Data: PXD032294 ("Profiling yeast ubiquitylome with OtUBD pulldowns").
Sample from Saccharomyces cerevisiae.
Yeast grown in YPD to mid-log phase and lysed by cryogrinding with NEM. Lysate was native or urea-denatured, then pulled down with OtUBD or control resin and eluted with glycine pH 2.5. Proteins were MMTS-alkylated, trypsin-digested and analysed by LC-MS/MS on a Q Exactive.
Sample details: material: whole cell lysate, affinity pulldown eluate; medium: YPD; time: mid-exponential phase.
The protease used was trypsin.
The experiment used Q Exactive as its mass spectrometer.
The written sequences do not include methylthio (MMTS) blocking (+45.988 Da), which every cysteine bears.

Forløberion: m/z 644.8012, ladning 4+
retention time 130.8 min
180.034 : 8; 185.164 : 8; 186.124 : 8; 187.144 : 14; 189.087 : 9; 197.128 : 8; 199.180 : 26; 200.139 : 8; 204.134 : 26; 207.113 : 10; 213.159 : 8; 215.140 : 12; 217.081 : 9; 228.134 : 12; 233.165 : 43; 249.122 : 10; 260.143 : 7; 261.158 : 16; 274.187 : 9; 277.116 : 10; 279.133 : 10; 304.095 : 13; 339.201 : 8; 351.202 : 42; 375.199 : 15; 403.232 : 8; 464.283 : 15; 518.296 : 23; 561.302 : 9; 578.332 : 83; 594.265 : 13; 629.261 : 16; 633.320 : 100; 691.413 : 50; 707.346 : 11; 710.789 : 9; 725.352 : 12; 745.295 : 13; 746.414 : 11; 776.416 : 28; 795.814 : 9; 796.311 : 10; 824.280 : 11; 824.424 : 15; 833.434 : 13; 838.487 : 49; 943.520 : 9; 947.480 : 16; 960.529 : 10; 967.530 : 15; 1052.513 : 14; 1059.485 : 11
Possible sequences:
1. MKQEQSHEGDSYSTEFINLFGK with an M+1 precursor: good
Mods: none
Formula: C112H167N29O39S
Theoretical neutral mass: 2574.1697 Da
Intensity explained: 40%
Assigned peaks: [(204.134, "y2"), (351.202, "y3"), (464.283, "y4"), (578.332, "y5"), (691.413, "y6"), (838.487, "y7"), (967.530, "y8"), (260.143, "b2"), (629.261, "b11²⁺"), (710.789, "b12²⁺"), (186.124, "y2-H2O"), (561.302, "y5-NH3"), (745.295, "b13-H2O²⁺"), (795.814, "b14-H2O²⁺"), (796.311, "b14-NH3²⁺"), (375.199, "int. FIN")]